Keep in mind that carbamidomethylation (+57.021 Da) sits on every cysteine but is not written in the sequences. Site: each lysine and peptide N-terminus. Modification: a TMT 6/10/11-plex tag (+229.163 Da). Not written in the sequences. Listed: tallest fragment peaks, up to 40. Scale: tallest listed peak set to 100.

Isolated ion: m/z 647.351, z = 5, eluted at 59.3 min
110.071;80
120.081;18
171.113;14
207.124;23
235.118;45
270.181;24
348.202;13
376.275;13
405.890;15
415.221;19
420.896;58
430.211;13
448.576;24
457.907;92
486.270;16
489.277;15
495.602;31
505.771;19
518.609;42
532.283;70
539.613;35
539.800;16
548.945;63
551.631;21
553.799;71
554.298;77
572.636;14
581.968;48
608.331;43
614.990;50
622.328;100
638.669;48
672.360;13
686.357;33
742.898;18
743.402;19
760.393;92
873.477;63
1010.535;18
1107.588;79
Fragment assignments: 532.283 (y6); 760.393 (y8); 873.477 (y9); 1010.535 (y10); 505.771 (y10^2+); 1107.588 (y11); 554.298 (y11^2+); 489.277 (b4^2+); 553.799 (b5^2+); 622.328 (b6^2+); 415.221 (b6^3+); 686.357 (b7^2+); 457.907 (b7^3+); 742.898 (b8^2+); 495.602 (b8^3+); 548.945 (b9^3+); 581.968 (b10^3+); 614.990 (b11^3+); 638.669 (b12^3+); 171.113 (VA internal); 207.124 (PH-28 internal); 235.118 (PH internal); 270.181 (VVA internal); 348.202 (LPH internal); 430.211 (CVVA internal); 110.071 (H immonium); 743.402 (b8^2+ isotope)
Ranked matches:
1) KTCEEHQLCVVAVLPHILDTGAAGR (99%)
PTMs: only the fixed ones | Chemical formula: C134[13C]8H236N38[15N]2O41S2 | Calculated mass: 3231.7262 Da | Intensity explained: 79% | Backbone bonds with an ion: 14 of 24 | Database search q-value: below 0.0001 | Source protein: Protein disulfide-isomerase A6 (Pdia6, Q922R8) | Protein's organism: Mus musculus | Residues the ladder does not order: K1-E4, V13-L14, L18-D19, T20-R25

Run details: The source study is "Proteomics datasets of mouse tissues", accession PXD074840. The biological source of the sample is Mus musculus. Experimental condition: strain: C57BL/6N; sex: male and female mixed in TMT set. Cleavage enzyme: trypsin. How were the spectra acquired? On Orbitrap Exploris 240, using HCD.